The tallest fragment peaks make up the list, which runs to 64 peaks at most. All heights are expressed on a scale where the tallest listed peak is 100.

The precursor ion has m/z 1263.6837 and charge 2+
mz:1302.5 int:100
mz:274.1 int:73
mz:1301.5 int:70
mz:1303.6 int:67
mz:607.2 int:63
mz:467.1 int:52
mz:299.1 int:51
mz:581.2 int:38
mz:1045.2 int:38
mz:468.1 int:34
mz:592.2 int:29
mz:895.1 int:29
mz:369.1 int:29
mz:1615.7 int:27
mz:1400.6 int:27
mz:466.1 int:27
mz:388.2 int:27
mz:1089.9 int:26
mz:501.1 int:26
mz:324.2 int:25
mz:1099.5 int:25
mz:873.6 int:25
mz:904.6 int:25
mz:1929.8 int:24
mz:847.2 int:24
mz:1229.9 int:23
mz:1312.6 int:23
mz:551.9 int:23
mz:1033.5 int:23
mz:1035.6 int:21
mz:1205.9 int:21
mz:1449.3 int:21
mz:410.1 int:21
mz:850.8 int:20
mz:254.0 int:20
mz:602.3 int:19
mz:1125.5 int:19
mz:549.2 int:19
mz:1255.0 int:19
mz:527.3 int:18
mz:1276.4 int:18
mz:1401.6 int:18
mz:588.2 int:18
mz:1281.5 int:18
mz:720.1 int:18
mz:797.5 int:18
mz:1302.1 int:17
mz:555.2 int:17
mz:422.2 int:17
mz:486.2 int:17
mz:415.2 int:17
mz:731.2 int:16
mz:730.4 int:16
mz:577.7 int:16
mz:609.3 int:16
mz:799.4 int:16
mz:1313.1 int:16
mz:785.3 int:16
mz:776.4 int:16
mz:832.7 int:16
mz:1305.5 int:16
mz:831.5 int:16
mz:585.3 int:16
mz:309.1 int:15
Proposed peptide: QGIQGISDIITVPGLVNVDFADVR
ID confidence: high
Molecular formula: C112H184N30O36; Monoisotopic mass: 2525.3490 Da; Error: +1.5 ppm; Protein: Cell division protein FtsZ (ftsZ, Q10Y59); Organism: Trichodesmium erythraeum; Measured neutral mass: 2525.353 Da
Interpreted peaks: 274.1 is y2, 299.1 is b3, 410.1 is b4-NH3, 466.1 is b5-H2O, 467.1 is b5-NH3, 607.2 is y5, 799.4 is b8, 1301.5 is y12, 1305.5 is b13-NH3, 1400.6 is y13, 1401.6 is y13 isotope, 1929.8 is y18

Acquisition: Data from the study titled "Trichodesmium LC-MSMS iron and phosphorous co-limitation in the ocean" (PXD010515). The sample originates from Trichodesmium erythraeum IMS101. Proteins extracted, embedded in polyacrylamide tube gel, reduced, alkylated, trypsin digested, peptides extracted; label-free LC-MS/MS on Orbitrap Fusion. Experimental condition: strain: IMS101. The digest was prepared with trypsin. The measurements were made on Orbitrap Fusion. Fragments were measured at unit resolution, so match them within 0.5 m/z.